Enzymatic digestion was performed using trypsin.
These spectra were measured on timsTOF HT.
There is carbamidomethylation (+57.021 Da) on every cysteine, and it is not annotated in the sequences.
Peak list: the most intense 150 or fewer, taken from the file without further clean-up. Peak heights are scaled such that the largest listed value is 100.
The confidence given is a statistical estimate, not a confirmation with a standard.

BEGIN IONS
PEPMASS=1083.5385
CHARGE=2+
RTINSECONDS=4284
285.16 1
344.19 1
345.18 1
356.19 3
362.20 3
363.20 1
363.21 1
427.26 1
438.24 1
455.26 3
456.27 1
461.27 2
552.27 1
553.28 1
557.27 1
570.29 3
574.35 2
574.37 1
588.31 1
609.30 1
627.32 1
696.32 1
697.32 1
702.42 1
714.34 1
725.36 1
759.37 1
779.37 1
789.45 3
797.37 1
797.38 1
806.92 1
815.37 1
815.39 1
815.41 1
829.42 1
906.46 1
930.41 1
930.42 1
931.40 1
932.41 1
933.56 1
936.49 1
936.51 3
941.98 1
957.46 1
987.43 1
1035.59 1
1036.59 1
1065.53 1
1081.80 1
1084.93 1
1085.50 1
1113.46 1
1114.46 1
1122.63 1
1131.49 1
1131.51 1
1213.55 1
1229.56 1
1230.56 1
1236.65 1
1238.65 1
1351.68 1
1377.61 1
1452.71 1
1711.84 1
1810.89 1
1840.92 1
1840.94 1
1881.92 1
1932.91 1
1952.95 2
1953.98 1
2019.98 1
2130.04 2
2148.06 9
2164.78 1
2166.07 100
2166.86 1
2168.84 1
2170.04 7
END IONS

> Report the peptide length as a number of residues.
Number of residues: 22.

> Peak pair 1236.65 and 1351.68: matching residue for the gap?
The interval measures 115.03 and matches aspartate (D), residue mass 115.03.

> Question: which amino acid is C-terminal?
Lysine [K].

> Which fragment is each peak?
precursor 2166.07, y7 789.45, y3 362.20, b4 356.19, b5 455.26, y8 936.51, b6 570.29, y4 461.27, y20 1952.95, y5 574.35, b8 714.34, y6 702.42, y18 1810.89, b10 930.42, b3 285.16, y19 1881.92, b21 2019.98, b15 1377.61, b7 627.32, b9-H2O 797.37, b5-NH3 438.24, b11 987.43, y12 1236.65, b6-H2O 552.27, b13-H2O 1113.46, y14 1452.71, b13-H2O M+1 1114.46, b13 1131.49, y3-H2O 344.19, a5 427.26, b20 1932.91, y9 1035.59, b14-NH3 1213.55, y13 1351.68, y9 M+1 1036.59, y3-NH3 345.18, y10 1122.63, b7-H2O 609.30, y17 1711.84, b9 815.39

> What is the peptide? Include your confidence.
VNAAVDGSTDGGSVFSQLVQSK (0.99)